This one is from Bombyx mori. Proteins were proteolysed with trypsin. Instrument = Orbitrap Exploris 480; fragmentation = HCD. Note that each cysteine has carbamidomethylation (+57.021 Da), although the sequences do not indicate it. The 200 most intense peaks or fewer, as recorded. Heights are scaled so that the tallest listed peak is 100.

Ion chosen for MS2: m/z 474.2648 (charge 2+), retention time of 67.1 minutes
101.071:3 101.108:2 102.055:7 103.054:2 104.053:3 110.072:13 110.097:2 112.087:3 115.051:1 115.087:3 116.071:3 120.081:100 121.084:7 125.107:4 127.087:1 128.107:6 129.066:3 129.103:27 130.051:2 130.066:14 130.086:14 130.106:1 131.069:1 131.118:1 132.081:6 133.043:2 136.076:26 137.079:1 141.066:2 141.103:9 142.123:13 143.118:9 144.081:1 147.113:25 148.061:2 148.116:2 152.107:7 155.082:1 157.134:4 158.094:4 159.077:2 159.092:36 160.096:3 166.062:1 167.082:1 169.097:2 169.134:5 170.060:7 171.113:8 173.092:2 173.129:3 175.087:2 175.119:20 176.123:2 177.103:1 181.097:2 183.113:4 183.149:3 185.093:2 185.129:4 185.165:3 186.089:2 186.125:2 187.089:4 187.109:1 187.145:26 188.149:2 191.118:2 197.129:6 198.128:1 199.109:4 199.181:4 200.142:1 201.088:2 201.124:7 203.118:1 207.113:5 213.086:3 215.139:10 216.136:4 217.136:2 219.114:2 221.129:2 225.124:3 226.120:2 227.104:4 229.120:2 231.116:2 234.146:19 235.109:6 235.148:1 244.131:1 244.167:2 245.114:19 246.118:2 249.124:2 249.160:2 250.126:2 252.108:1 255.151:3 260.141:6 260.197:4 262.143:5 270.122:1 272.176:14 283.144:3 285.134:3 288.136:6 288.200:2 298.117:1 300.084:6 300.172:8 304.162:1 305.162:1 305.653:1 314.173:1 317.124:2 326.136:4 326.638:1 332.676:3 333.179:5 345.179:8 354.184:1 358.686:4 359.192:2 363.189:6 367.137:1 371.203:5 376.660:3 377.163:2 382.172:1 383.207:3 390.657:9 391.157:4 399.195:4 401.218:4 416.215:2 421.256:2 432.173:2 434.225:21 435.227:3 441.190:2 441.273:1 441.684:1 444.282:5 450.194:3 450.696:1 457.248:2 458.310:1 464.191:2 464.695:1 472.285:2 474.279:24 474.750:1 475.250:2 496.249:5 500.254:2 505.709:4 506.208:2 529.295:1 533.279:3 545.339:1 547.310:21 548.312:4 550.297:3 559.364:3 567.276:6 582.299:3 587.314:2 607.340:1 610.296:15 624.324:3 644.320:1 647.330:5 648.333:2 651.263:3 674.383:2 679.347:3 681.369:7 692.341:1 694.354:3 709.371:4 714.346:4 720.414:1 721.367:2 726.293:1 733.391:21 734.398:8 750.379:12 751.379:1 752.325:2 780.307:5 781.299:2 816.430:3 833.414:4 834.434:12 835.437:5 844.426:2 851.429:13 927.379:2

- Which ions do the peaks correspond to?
    147.113 y1 +K
  234.146 y2 +S
  363.189 y3 +E
  434.225 y4 +A
  547.310 y5 +L
  733.391 y6 +W
  834.434 y7 +T
  215.139 b2 +LT
  401.218 b3 +W
  129.103 y1-H2O
  130.086 y1-NH3
  216.136 y2-H2O
  345.179 y3-H2O
  416.215 y4-H2O
  529.295 y5-H2O
  358.686 y6-NH3(2+)
  816.430 y7-H2O
  197.129 b2-H2O
  383.207 b3-H2O
  187.145 a2
  314.173 internal LAE
  500.254 internal WLAE
  101.108 imm. K
  102.055 imm. E
  159.092 imm. W
  148.116 y1+i
  160.096 imm. W+i
  188.149 a2+i
  235.148 y2+i
  435.227 y4+i
  548.312 y5+i
  734.398 y6+i
  835.437 y7+i

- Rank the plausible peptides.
  LTWLAESK
Match probability: 0.99